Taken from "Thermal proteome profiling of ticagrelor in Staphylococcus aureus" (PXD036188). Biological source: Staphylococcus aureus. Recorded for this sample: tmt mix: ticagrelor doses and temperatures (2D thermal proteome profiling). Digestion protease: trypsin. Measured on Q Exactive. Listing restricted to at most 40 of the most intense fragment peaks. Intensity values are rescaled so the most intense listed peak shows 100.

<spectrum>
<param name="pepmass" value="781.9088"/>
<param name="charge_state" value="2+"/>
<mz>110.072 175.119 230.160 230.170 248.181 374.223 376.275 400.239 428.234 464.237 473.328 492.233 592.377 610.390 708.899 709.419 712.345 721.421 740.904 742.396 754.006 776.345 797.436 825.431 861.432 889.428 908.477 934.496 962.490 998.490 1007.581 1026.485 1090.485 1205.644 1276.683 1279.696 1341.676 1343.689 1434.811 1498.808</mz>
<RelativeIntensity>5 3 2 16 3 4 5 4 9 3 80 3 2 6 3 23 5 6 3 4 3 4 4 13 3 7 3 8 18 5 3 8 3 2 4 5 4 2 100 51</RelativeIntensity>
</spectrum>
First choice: [+229.1629]-M[+15.9949]DM[+15.9949]SNLHPK[+229.1629] - 98%
Formula: C60[13C]8H113N15[15N]2O20S2
Calculated mass: 1561.7998 Da
Precursor error: +2.1 ppm
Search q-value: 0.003
Observed mass: 1561.803 Da
Annotation: 376.275 = y1 | 473.328 = y2 | 610.390 = y3 | 492.233 = b2 | 1090.485 = b7 | 592.377 = y3-18 | 1007.581 = y7-64 | 428.234 = b2-64 | 776.345 = b5-64 | 889.428 = b6-64 | 1026.485 = b7-64 | 464.237 = a2 | 110.072 = immonium H | 230.170 = cleaved tag